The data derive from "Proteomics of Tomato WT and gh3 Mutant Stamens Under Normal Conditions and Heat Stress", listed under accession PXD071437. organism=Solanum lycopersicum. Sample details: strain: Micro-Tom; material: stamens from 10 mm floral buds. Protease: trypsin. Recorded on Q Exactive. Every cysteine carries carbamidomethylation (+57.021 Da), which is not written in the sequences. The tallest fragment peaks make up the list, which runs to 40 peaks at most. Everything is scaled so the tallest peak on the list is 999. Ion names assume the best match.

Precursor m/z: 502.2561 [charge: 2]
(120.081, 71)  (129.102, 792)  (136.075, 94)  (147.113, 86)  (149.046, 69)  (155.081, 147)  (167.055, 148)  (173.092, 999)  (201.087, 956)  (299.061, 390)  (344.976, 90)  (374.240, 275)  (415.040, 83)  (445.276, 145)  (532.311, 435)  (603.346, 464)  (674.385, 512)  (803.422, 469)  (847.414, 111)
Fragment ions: 147.113 = y1; 374.240 = y4; 445.276 = y5; 532.311 = y6; 603.346 = y7; 674.385 = y8; 803.422 = y9; 201.087 = b2; 129.102 = y1-H2O; 173.092 = a2
Suggested sequence: AEEAASAGGLK, 99%
Mods: none
Molecular formula: C41H70N12O17
Calculated mass: 1002.4982 Da
Mass error: -0.5 ppm
Share of listed intensity explained: 81%
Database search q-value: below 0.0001
Source protein: Calnexin homolog (LOC101247033, A0A3Q7H039)
Protein positions: 430-440
Precursor neutral mass: 1002.498 Da
Order taken from the database: A1-E2, G8-L10